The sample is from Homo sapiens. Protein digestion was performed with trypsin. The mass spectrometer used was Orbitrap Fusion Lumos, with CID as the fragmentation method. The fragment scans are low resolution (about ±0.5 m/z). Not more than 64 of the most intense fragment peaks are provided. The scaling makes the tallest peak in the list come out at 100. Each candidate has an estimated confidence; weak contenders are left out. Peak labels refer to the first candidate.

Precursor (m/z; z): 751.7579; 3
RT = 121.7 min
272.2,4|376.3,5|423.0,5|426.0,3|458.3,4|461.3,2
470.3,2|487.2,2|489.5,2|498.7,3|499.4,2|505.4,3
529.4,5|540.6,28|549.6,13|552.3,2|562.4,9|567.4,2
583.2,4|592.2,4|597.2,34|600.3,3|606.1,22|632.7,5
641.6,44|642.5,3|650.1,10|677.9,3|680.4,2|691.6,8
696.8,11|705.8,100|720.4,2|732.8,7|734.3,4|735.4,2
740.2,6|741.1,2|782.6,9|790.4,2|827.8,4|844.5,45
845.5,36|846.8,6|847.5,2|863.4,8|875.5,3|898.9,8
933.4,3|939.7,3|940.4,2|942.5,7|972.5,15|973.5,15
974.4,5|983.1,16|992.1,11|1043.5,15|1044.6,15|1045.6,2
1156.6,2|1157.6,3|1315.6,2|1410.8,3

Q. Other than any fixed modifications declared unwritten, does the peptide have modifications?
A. Yes, the peptide carries a TMT 6/10/11-plex tag on the N-terminus.

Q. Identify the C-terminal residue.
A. Arginine [R].

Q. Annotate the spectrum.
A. 272.2 = y2, 423.0 = y8^2, 458.3 = y4, 470.3 = b7^2, 529.4 = y5, 540.6 = b9-H2O^2, 549.6 = b9^2, 567.4 = b3, 597.2 = b10-H2O^2, 600.3 = y6, 606.1 = b10^2, 641.6 = b11^2, 680.4 = b4, 696.8 = b12-H2O^2 or b12-NH3^2, 705.8 = b12^2, 844.5 = y8, 863.4 = b15^2, 939.7 = b7, 972.5 = y9, 1043.5 = y10, 1156.6 = y11

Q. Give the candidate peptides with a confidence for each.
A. [TMT6plex]-LSHISTAGTLAQPFAASVPR
Confidence in the match: high
Other possibilities: none in contention

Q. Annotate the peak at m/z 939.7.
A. m/z 939.7 is assigned as b7, that is, the first 7 residues (LSHISTA), charge 1+.